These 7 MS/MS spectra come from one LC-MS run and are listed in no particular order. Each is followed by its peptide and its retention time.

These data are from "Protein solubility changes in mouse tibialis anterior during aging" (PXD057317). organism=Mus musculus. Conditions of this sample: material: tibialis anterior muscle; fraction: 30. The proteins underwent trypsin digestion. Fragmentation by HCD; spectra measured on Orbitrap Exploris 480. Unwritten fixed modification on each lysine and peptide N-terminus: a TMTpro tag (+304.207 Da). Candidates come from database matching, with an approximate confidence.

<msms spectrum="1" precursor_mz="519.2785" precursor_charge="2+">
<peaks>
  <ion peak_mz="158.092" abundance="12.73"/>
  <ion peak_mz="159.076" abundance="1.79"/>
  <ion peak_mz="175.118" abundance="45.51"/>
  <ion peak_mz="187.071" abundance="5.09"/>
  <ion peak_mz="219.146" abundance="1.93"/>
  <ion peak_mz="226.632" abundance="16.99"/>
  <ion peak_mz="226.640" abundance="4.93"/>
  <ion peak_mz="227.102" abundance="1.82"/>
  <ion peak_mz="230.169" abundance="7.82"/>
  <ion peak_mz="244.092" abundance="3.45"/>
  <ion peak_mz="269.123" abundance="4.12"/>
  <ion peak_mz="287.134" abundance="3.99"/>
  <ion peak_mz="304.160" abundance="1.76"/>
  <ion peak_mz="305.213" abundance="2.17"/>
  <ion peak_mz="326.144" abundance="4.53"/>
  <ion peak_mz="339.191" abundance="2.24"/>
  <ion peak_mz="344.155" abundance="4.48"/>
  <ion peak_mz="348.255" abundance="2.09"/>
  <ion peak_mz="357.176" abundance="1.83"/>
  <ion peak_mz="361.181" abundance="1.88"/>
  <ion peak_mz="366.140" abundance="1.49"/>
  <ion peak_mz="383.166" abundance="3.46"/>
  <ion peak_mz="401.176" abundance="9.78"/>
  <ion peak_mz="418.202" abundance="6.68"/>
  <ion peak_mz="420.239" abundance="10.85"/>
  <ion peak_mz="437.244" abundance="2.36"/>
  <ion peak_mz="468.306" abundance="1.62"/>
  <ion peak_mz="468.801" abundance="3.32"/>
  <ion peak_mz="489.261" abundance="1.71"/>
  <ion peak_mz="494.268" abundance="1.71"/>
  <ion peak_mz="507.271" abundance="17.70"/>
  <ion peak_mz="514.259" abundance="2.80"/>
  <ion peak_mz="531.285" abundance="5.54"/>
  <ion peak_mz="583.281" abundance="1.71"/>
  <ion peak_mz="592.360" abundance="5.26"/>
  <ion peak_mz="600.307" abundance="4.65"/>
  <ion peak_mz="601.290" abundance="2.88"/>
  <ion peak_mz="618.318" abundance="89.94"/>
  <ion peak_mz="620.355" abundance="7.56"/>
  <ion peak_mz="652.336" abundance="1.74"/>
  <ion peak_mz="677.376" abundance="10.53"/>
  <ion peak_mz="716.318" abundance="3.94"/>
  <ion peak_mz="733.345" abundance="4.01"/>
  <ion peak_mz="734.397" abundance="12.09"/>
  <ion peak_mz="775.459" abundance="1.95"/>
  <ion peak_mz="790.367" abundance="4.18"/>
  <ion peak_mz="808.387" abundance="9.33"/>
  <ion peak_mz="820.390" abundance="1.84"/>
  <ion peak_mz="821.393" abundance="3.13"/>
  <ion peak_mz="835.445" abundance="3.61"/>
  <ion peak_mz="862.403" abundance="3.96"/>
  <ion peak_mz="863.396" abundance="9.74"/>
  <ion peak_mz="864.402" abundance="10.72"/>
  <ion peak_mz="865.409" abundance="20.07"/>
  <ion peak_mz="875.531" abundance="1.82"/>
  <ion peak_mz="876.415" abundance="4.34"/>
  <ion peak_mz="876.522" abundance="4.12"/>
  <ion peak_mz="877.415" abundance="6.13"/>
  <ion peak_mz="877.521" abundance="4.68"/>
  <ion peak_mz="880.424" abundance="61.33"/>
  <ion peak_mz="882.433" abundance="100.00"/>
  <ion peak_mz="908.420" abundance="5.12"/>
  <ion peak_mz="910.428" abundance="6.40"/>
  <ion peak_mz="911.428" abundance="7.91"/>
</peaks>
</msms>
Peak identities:
mz,ion
158.092,y1-NH3
159.076,internal-GE-CO
175.118,y1
187.071,internal-GE
244.092,internal-GGE
287.134,y2-NH3
304.160,y2
305.213,tag ion
344.155,y3-NH3
357.176,internal-LGGE
361.181,y3
401.176,y4-NH3
418.202,y4
420.239,b1
489.261,b2-H2O
507.271,b2
514.259,y5-NH3
531.285,y5
592.360,a3
600.307,y6-H2O
601.290,y6-NH3
618.318,y6
620.355,b3
677.376,b4
734.397,b5
Rank 1: DSLGGER
Match confidence: almost certain, 99%
Alternatives: n/a
Elution time: 14.1 minutes

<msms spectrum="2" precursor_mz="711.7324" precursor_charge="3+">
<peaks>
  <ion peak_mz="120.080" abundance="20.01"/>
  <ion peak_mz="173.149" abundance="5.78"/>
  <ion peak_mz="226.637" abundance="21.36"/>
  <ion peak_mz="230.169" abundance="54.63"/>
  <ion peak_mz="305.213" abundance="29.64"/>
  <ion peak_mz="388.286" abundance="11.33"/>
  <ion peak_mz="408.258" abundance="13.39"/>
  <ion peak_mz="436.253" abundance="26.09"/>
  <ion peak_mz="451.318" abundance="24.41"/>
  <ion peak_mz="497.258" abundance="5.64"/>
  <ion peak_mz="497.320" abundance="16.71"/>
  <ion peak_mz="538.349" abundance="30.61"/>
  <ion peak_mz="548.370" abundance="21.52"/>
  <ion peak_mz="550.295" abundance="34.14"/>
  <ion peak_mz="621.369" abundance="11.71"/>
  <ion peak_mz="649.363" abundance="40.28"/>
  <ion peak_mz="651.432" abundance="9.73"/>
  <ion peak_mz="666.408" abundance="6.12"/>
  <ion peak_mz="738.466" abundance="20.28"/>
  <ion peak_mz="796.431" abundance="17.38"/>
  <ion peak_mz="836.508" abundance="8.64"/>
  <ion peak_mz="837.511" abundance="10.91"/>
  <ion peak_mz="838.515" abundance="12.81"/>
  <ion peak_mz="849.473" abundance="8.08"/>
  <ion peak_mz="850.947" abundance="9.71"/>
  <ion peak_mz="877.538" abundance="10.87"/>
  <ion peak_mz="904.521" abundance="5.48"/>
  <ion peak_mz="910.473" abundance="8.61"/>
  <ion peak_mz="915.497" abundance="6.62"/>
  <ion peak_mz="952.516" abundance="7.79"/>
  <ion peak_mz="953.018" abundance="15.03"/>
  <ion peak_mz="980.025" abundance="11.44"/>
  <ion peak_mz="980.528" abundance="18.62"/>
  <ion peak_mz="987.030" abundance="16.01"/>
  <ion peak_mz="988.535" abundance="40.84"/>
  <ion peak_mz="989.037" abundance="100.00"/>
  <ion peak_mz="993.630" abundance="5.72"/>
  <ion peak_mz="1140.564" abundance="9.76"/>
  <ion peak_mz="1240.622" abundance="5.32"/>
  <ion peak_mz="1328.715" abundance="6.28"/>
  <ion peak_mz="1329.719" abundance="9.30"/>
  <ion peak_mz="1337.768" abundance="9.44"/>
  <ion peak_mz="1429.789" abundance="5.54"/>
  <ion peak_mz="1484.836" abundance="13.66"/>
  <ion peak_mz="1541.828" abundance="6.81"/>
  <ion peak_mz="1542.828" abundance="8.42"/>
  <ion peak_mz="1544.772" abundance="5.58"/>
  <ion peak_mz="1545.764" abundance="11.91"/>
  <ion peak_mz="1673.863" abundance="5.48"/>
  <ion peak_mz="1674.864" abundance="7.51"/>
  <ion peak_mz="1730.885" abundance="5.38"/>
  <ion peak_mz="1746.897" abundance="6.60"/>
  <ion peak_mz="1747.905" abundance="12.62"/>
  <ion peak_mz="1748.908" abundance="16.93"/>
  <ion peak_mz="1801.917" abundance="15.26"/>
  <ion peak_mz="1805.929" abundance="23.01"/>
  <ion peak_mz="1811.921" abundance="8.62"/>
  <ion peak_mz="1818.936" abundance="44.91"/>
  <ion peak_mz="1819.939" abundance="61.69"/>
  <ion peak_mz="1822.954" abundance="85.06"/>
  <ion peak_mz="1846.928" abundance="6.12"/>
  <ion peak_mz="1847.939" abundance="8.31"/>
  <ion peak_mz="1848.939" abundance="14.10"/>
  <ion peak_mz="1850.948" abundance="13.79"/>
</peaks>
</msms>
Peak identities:
mz,ion
120.080,immonium F
305.213,tag ion
408.258,a1
436.253,b1
451.318,y1
497.320,y6^2+
538.349,y2
550.295,b2
621.369,a3
649.363,b3
651.432,y3
738.466,y4
796.431,b4
849.473,y12^2+
877.538,y5-NH3
910.473,b5
993.630,y6
1140.564,b7
1337.768,y9
1484.836,y10
Rank 1: MNVFNTEVRSLSK
Match confidence: almost certain, 99%
Alternatives: n/a
Elution time: 88.4 minutes

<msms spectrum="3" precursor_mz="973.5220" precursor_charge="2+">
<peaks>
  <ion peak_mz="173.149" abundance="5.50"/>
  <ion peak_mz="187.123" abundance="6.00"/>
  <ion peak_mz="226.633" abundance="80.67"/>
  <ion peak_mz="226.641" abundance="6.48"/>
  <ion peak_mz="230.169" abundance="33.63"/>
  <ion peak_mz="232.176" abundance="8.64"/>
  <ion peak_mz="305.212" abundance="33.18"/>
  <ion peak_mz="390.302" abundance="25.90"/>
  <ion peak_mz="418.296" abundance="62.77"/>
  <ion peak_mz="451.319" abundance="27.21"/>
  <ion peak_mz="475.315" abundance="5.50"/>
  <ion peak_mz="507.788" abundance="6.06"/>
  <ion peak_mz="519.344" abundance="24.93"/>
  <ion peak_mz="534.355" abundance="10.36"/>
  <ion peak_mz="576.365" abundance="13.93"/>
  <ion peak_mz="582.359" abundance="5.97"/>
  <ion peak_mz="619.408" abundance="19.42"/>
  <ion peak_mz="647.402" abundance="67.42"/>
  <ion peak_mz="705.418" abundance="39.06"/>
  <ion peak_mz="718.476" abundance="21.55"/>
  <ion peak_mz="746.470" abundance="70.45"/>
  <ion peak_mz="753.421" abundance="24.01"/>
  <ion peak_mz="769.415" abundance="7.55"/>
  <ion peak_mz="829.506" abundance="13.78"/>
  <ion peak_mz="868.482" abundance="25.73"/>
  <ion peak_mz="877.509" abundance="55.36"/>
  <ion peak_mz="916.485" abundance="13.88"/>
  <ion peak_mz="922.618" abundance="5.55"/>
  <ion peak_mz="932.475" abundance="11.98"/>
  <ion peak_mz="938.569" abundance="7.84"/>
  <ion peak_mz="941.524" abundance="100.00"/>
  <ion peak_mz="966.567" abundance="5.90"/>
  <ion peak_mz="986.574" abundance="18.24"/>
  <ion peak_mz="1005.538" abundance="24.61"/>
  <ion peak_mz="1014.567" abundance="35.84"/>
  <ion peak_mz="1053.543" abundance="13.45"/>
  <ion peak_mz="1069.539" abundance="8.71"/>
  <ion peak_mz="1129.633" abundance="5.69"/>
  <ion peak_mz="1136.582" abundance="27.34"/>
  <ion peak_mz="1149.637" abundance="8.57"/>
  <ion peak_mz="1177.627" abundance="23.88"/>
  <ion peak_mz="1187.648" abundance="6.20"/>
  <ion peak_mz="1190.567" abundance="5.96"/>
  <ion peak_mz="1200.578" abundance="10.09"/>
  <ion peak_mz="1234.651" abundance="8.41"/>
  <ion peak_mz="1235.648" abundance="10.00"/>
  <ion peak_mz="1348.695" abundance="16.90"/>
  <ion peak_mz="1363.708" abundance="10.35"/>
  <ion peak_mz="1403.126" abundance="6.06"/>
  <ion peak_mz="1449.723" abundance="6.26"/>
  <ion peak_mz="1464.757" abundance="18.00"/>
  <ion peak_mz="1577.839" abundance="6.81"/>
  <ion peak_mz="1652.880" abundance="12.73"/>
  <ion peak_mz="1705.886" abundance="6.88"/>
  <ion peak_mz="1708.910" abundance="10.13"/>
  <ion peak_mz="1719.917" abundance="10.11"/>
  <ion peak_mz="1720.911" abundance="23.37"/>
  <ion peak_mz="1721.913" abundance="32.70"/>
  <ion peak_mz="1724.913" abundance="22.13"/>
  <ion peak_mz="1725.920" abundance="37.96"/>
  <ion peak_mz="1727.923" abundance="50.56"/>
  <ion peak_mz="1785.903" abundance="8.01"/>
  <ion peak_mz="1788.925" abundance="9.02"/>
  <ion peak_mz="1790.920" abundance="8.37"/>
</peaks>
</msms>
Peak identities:
mz,ion
305.212,tag ion
390.302,a1
418.296,b1
451.319,y1
507.788,b7^2+
519.344,b2
534.355,y2-CH4SO
576.365,b3
619.408,a4
647.402,b4
705.418,y4-CH4SO
718.476,a5
746.470,b5
769.415,y4
868.482,y5-CH4SO
877.509,b6
932.475,y5
941.524,parent-CH4SO^2+
986.574,a7
1005.538,y6-CH4SO
1014.567,b7
1069.539,y6
1136.582,y7-CH4SO
1149.637,a8
1177.627,b8
1200.578,y7
1234.651,b9
1235.648,y8-CH4SO
1348.695,b10
1363.708,y10-CH4SO
1464.757,y11-CH4SO
Rank 1: LTGAVMHYGNM[Oxidation]K
Match confidence: almost certain, 99%
Alternatives: n/a
Elution time: 72.9 minutes

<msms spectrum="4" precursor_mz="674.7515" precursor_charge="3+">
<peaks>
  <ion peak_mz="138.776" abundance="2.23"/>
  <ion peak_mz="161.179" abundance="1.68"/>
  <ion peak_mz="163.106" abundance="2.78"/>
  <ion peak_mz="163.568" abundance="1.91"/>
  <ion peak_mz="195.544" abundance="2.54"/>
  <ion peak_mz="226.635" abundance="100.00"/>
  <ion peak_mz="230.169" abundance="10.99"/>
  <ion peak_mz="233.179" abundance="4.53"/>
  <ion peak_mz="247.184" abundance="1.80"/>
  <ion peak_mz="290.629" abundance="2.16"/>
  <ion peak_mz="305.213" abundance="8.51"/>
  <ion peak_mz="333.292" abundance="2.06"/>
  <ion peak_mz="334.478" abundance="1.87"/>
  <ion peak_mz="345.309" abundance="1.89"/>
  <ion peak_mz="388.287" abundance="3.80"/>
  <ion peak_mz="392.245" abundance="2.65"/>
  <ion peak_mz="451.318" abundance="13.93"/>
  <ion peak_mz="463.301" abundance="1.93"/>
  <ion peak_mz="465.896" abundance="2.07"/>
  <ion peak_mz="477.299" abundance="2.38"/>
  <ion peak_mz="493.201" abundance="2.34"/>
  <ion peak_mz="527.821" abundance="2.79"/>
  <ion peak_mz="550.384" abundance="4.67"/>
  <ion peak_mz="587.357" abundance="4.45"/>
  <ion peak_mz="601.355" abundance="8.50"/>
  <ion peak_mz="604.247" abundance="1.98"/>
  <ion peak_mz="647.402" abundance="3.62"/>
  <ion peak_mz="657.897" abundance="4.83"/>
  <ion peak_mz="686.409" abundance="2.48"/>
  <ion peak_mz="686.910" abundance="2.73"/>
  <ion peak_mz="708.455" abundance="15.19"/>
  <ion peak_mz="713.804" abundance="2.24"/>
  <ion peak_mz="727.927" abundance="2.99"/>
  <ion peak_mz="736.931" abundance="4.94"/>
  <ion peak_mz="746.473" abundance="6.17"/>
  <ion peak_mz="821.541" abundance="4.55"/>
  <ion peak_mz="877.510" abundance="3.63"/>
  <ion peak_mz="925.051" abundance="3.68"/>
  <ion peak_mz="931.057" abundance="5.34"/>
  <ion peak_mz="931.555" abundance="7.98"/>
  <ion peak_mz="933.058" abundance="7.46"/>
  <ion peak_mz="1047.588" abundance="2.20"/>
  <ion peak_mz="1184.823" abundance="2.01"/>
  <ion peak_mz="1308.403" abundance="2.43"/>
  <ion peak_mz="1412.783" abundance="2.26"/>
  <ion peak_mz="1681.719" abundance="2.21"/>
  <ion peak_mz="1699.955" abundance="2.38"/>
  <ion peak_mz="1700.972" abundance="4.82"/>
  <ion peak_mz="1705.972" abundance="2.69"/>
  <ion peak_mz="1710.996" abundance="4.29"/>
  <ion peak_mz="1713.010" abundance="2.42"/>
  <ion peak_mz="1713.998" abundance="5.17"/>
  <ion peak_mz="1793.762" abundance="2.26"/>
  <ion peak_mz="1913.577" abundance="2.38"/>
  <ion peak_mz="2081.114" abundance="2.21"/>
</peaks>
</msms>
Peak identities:
mz,ion
305.213,tag ion
392.245,b1
451.318,y1
477.299,b3^2+
527.821,b4^2+
550.384,y2
601.355,b5^2+
657.897,b6^2+
686.409,b7^2+
686.910,b7^2+ M+1
708.455,y4
727.927,b8-H2O^2+
736.931,b8^2+
821.541,y5
Rank 1: SKETFLGTVK
Match confidence: almost certain, 99%
Alternatives: n/a
Elution time: 85.6 minutes

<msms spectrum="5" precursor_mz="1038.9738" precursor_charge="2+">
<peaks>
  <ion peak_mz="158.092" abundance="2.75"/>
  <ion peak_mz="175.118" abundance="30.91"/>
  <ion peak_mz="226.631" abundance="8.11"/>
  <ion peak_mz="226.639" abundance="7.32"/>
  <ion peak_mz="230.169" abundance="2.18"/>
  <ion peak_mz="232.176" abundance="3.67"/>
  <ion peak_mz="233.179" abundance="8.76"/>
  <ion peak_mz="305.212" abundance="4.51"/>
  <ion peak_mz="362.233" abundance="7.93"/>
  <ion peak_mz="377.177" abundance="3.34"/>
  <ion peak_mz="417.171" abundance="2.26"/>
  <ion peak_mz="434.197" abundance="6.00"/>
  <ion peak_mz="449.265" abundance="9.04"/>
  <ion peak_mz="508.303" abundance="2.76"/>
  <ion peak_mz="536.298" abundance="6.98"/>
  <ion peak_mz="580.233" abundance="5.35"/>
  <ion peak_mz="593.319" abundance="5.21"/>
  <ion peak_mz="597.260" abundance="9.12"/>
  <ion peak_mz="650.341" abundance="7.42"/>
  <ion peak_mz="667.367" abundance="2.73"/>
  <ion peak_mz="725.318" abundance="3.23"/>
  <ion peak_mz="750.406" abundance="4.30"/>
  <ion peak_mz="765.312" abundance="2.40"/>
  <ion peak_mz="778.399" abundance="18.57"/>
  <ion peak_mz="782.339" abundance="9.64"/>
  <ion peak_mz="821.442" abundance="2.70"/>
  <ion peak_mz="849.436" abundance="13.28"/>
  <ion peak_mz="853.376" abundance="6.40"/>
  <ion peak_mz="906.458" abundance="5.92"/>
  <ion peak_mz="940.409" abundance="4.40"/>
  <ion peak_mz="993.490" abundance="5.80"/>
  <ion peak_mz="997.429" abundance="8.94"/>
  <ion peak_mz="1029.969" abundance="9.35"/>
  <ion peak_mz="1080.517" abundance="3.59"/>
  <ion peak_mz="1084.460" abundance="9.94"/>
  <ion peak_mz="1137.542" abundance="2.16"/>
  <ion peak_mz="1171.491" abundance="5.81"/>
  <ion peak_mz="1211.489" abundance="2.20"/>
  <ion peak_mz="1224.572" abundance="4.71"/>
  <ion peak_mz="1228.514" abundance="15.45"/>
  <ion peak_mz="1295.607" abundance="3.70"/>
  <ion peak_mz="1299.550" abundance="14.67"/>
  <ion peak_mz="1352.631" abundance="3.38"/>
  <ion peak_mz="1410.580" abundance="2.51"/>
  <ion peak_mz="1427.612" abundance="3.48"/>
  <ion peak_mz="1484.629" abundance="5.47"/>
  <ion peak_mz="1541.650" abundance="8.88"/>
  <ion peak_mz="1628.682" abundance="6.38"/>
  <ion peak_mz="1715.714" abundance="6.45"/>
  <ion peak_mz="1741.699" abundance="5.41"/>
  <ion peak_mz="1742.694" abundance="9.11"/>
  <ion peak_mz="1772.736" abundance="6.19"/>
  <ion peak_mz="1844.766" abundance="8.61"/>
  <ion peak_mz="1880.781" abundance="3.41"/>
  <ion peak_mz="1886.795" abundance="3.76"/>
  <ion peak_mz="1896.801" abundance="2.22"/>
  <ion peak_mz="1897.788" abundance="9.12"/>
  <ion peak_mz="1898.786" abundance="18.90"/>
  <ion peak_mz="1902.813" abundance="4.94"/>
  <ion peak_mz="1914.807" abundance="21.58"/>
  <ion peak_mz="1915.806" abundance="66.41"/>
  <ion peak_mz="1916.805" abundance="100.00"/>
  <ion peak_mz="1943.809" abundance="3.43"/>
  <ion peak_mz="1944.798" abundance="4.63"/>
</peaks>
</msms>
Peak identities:
mz,ion
158.092,y1-NH3
175.118,y1
305.212,tag ion
362.233,b1
377.177,y3
417.171,y4-NH3
434.197,y4
449.265,b2
508.303,a3
536.298,b3
580.233,y5-NH3
593.319,b4
597.260,y5
650.341,b5
725.318,y6
750.406,a6
765.312,y7-NH3
778.399,b6
782.339,y7
821.442,a7
849.436,b7
853.376,y8
906.458,b8
940.409,y9
993.490,b9
997.429,y10
1029.969,parent-H2O^2+
1080.517,b10
1084.460,y11
1137.542,b11
1171.491,y12
1211.489,y13-NH3
1224.572,b12
1228.514,y13
1295.607,b13
1299.550,y14
1352.631,b14
1410.580,y15-NH3
1427.612,y15
1484.629,y16
1541.650,y17
1628.682,y18
1715.714,y19
Rank 1: GSSGGQAGSSGSAGQYGSDR
Match confidence: almost certain, 99%
Alternatives: n/a
Elution time: 13.7 minutes

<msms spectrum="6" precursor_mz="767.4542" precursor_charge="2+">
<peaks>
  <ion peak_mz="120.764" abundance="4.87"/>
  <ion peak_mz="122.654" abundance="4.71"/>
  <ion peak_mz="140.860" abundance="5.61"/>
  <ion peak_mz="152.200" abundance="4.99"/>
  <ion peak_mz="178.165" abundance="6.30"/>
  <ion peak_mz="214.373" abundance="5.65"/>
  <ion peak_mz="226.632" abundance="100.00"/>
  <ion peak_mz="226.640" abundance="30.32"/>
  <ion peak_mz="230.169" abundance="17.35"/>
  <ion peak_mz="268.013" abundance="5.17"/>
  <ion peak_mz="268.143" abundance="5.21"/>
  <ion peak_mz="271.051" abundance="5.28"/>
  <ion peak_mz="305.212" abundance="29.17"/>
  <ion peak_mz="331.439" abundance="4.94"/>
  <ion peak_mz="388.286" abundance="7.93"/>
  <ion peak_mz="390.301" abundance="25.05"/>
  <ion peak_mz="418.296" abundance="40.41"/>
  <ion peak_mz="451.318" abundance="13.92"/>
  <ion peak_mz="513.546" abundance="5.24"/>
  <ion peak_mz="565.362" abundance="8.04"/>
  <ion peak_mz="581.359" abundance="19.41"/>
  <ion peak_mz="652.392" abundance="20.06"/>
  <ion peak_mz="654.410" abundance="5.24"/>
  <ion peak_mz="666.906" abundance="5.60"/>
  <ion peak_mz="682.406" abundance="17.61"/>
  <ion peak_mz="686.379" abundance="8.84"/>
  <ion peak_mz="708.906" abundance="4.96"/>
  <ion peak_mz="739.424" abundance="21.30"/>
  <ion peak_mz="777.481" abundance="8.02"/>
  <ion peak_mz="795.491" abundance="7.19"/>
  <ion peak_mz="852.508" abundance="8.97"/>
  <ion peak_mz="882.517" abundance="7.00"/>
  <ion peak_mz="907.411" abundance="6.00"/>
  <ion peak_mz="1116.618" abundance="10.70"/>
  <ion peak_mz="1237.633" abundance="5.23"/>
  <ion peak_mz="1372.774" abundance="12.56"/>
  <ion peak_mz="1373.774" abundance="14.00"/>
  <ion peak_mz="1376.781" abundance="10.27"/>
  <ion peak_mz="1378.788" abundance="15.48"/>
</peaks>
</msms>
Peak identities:
mz,ion
305.212,tag ion
390.301,a1
418.296,b1
451.318,y1
565.362,y2
581.359,b2
652.392,y3
654.410,a3
682.406,b3
739.424,y4
777.481,b4-H2O
795.491,b4
852.508,y5
882.517,b5
1116.618,y7
Rank 1: IYTLSSNK
Match confidence: almost certain, 99%
Alternatives: n/a
Elution time: 76.5 minutes

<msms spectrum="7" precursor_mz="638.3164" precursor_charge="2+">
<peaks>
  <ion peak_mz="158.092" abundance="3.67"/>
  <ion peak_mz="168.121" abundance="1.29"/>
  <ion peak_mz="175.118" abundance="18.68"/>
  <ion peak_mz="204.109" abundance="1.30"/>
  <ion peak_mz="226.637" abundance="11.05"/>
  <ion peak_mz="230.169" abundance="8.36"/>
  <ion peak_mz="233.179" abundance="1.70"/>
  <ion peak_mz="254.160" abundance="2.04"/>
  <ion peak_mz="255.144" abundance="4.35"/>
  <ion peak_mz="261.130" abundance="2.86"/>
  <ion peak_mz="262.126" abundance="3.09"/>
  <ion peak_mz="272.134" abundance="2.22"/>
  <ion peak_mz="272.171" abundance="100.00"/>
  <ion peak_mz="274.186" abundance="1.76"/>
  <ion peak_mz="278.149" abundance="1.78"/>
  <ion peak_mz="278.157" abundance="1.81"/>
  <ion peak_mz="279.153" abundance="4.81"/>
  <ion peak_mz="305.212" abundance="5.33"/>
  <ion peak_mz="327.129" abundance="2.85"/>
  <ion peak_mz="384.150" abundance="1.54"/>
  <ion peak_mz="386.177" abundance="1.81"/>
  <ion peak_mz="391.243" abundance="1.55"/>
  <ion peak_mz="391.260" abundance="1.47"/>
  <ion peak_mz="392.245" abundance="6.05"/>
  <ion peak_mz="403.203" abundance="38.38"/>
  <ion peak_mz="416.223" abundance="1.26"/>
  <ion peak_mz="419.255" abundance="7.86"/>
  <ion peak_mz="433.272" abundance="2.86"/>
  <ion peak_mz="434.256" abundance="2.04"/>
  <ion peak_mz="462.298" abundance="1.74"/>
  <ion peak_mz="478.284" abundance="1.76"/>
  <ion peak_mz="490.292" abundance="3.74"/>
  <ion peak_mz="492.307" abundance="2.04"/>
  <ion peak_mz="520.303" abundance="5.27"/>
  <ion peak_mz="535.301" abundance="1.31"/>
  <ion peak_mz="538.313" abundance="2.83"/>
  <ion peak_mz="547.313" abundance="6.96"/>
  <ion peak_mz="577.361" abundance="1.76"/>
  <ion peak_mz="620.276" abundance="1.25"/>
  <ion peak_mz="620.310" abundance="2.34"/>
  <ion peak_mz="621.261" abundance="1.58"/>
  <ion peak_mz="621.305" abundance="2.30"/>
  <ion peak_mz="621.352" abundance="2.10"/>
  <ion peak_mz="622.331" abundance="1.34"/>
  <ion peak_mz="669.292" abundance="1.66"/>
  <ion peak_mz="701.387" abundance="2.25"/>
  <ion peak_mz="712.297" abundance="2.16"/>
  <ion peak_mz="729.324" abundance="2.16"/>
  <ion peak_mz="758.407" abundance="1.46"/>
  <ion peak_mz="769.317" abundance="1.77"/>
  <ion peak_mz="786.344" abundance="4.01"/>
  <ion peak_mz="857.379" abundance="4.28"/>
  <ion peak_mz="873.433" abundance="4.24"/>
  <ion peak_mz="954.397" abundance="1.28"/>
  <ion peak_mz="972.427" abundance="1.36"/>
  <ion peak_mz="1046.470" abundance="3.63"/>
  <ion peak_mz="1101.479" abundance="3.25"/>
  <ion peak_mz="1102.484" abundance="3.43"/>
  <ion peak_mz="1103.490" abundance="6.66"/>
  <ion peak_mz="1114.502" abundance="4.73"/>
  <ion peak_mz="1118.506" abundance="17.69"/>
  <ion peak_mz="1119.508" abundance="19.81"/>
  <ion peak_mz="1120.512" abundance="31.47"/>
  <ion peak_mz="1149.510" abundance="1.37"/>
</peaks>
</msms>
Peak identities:
mz,ion
158.092,y1-NH3
175.118,y1
272.134,y2-NH3
305.212,tag ion
327.129,internal-PGGD
384.150,internal-PGGDG
386.177,y4-NH3
391.260,a1
403.203,y4
419.255,b1
462.298,a2
490.292,b2
547.313,b3
701.387,b5
712.297,y8-NH3
729.324,y8
758.407,b6
769.317,y9-NH3
786.344,y9
857.379,y10
873.433,b7
Rank 1: NAGPGGDGGNR
Match confidence: almost certain, 99%
Alternatives: n/a
Elution time: 9.7 minutes